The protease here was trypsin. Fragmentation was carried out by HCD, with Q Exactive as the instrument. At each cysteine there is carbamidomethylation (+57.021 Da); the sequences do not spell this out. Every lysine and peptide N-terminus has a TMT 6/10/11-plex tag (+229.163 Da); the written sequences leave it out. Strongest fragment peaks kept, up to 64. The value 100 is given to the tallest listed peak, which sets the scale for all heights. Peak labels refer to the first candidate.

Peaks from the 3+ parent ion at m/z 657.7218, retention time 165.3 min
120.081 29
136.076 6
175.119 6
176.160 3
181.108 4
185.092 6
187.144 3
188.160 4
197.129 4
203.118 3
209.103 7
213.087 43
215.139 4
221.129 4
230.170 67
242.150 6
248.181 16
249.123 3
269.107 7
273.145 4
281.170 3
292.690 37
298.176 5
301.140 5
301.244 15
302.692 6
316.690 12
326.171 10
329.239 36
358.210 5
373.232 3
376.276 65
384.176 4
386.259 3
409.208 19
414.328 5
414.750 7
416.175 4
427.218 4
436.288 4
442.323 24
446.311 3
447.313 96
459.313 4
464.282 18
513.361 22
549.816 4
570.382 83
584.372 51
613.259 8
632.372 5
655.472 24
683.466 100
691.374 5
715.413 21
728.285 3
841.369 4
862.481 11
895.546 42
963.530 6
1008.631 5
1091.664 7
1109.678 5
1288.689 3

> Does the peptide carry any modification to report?
No, none to report.

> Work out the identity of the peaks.
b5 683.47, y2 447.31, b4 570.38, whole tag 230.17, y1 376.28, y3 584.37, int(PD) 213.09, b7 895.55, y3^2+ 292.69, b1 329.24, imm(F) 120.08, b2 442.32, a5 655.47, b3 513.36, y4 715.41, a1 301.24, y5 862.48, int(LPD) 326.17, int(MH) 269.11, b9-18 1091.66, int(HA) 209.10, int(IAG) 242.15, int(PD-28) 185.09, y6 963.53, b9 1109.68, b8 1008.63, y4^2+ 358.21, a2 414.33, int(TF-28) 221.13, int(LT-18) 197.13, int(LT) 215.14, int(PDLT) 427.22, int(HA-28) 181.11, int(FMH) 416.18, y9 1288.69, int(LT-28) 187.14, int(TF) 249.12

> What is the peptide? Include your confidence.
VIAGLPDLTFMHAK
Estimated confidence: 0.99